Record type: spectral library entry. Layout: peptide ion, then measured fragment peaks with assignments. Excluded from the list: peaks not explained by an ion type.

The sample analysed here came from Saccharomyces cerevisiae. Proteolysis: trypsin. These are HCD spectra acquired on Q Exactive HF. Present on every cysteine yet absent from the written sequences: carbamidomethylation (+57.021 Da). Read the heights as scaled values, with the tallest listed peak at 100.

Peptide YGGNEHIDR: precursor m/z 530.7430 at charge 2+
102.055	17	imm. E
110.072	51	imm. H
136.076	100	imm. Y
175.119	26	y1+
193.097	6	a2+
249.098	19	internal-EH-H2O
267.109	12	internal-EH
290.146	9	y2+
403.231	10	y3+
420.702	9	y7++
449.213	27	y8++
522.231	6	precursor-NH3++
540.291	14	y4+
669.329	6	y5+
840.399	7	y7+
897.416	20	y8+
Est. probability: 0.99

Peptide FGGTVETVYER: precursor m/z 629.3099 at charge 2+
120.081	100	imm. F
136.076	20	imm. Y
173.128	11	internal-TV-CO
175.119	30	y1+
177.102	13	a2+
201.124	11	internal-TV
205.097	33	b2+
216.098	10	internal-GGT
262.119	18	b3+
345.154	21	b4-H2O+
363.167	8	b4+
467.224	16	y3+
566.294	15	y4+
667.342	46	y5+
778.375	10	y6-H2O+
796.384	72	y6+
895.452	38	y7+
996.500	9	y8+
1053.522	19	y9+
1110.545	27	y10+
Est. probability: 0.99

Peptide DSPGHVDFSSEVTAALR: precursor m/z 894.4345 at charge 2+
110.072	86	imm. H
120.081	23	imm. F
175.119	32	y1+
201.124	89	internal-VT
209.140	14	internal-HV-CO
229.118	51	internal-EV
237.135	18	internal-HV
292.140	28	internal-PGH
357.216	14	internal-TAAL
391.209	25	internal-PGHV
466.204	24	a5+
494.199	41	b5+
506.237	16	internal-PGHVD
565.275	12	a6+
593.268	27	b6+
716.366	44	y13++
793.403	96	y15++
836.921	32	y16++
846.474	15	y8+
885.429	26	precursor-H2O++
933.502	35	y9+
1080.571	43	y10+
1195.596	100	y11+
1294.666	62	y12+
Est. probability: 0.99